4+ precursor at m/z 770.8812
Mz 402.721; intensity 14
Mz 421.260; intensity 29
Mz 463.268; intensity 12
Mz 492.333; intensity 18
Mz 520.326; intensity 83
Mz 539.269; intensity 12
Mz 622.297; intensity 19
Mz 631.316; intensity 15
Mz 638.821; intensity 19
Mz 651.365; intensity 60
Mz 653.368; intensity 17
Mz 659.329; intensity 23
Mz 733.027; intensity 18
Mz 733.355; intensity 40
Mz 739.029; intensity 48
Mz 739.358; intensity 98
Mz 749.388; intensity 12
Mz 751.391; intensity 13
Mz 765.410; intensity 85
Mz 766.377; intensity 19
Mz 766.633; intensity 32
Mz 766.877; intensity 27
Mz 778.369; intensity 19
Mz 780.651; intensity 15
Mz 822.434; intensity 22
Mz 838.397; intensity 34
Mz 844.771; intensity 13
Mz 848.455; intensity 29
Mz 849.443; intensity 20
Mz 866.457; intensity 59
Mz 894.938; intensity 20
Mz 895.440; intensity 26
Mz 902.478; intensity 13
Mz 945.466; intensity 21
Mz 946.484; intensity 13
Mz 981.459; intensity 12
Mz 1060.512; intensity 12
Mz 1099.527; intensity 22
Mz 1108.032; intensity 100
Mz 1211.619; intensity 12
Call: unknown
Neutral mass: 3079.496 Da

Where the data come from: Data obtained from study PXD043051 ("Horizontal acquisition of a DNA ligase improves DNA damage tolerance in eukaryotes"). Organism of origin: Adineta vaga. For digestion, trypsin was used. For these measurements the instrument was timsTOF Pro.